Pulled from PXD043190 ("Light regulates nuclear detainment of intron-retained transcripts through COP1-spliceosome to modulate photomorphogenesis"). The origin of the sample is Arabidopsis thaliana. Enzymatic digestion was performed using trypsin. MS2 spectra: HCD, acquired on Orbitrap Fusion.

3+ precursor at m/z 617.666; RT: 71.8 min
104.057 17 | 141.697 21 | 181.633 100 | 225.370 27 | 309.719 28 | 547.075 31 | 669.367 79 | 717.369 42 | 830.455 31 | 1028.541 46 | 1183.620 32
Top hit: KGVQGAQPGPTLDWIQR
Reliability: very likely, 90%
PTMs: none
Theoretical neutral mass: 1849.9799 Da
Intensity explained: 44%
Bond coverage: 4 of 16
Precursor neutral mass: 1849.976 Da
Order not shown by the fragments: K1-Q7, P8-G9, P10-T11, D13-R17
Explained peaks: b7 669.37, y5 717.37, y6 830.46, y8 1028.54